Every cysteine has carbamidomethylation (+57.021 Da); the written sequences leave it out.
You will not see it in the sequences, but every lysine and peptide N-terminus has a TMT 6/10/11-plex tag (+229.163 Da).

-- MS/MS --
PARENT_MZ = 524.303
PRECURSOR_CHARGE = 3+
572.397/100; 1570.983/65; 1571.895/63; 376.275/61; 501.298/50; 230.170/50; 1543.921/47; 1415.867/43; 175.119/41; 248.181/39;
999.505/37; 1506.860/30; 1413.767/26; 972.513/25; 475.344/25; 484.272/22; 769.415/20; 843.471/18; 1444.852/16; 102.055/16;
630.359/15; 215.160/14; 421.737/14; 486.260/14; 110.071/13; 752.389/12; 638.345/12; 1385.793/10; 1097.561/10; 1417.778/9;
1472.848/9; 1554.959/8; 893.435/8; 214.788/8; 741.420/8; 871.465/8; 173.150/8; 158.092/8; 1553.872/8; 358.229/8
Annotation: imm(E) 102.055, whole tag 230.170, y1 376.275, y2 475.344, b2-NH3 484.272, b2 501.298, y3 572.397, b4-NH3 638.345, a5 741.420, b5-NH3 752.389, b5 769.415, b7 999.505
Top hit: RDPGNTEPVK, probability 99%
Elemental formula: C62[13C]8H117N17[15N]2O21
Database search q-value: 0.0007
From protein: Pre-rRNA-processing protein TSR1 homolog (TSR1, Q2NL82)
Position in protein: 600-609
Order not fixed by the main ion series: R1-D2, P3-N5, T6-E7

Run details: The analysed material came from Homo sapiens. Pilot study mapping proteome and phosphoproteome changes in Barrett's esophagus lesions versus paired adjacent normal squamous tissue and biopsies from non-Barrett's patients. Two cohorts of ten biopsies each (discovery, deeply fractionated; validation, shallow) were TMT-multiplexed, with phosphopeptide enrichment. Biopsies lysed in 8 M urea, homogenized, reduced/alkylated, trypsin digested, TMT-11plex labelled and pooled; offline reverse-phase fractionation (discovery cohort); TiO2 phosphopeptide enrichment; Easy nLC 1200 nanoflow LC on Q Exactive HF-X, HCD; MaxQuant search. Recorded for this sample: material: esophageal biopsy; multiplexed: Barrett's esophagus, paired adjacent normal and non-Barrett's control biopsies. The digestion used trypsin. The measurements were made on Q Exactive HF-X. These are deconvoluted peaks, so an ion of higher charge, the precursor included, can appear at its 1+ m/z.